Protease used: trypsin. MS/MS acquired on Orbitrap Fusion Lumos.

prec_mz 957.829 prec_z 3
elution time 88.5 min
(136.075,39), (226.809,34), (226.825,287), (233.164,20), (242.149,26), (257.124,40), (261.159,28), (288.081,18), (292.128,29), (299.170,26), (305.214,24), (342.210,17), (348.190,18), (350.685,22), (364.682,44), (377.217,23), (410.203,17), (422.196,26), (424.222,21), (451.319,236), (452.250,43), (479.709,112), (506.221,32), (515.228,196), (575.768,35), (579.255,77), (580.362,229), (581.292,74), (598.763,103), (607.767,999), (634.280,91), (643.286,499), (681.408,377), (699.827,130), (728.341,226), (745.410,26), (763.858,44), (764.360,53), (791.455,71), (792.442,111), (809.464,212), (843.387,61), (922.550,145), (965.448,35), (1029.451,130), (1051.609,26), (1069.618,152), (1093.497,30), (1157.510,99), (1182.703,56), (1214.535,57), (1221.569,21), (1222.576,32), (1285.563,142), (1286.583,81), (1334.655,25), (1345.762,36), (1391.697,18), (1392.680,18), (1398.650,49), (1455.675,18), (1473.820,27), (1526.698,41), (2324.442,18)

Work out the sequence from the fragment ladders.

The precursor has m/z 957.829 and charge 3+, which gives a neutral mass of 2870.465 Da.

Stepping through the y ions from the C-terminus, beginning from water plus a proton (19.018):
y1 451.319: +432.301 = K(+304.21)
y2 580.362: +129.043 = E
y3 681.408: +101.046 = T
y4 809.464: +128.056 = Q
y5 922.550: +113.086 = L/I
y6 1069.618: +147.068 = F
y7 1182.703: +113.085 = L/I
y8 1345.762: +163.059 = Y
y? 1473.820: +128.058 = a gap that could be Q, or A + G
From the final y ion to the full peptide (MH+): 1397.65 = a gap of unknown composition

b series | from N-terminus | start H+ (1.007):
b1 452.250: +451.243 = M(+15.99) with the terminal +304.21
b2 581.292: +129.042 = E
b4 843.387: +262.095 = a gap that could be D + F, or M + M
b? 1029.451: +186.064 = a gap that could be W, or A + D, or E + G
b? 1157.510: +128.059 = Q
b? 1214.535: +57.025 = G
b? 1285.563: +71.028 = A
b? 1398.650: +113.087 = L/I
b? 1455.675: +57.025 = G
b? 1526.698: +71.023 = A

From these steps alone: [TMTpro]-M[Oxidation]E{262.095}{186.064}QGALGAYLFLQTEK[TMTpro]. L is written for L/I.

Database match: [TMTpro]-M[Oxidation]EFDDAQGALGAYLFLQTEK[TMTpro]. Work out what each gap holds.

262.095: FD, 262.095 by calculation
186.064: DA, 186.064 by calculation
The whole peptide comes to 2870.466 Da, against 2870.465 measured.

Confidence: 0.99
Assigned peaks: 136.08 immonium Y; 233.16 int LF-CO; 242.15 int LQ; 257.12 int AQG; 261.16 int LF; 292.13 int GAY; 299.17 int GALG; 305.21 tag ion; 348.19 int AYL; 424.22 int YLF; 451.32 y1; 452.25 b1; 580.36 y2; 581.29 b2; 681.41 y3; 791.46 y4-H2O; 792.44 y4-NH3; 809.46 y4; 843.39 b4; 922.55 y5; 965.45 b6-CH4SO; 1029.45 b6; 1051.61 y6-H2O; 1069.62 y6; 1157.51 b7; 1182.70 y7; 1214.54 b8; 1221.57 b9-CH4SO; 1285.56 b9; 1334.66 b10-CH4SO; 1345.76 y8; 1398.65 b10; 1455.68 b11; 1473.82 y10; 1526.70 b12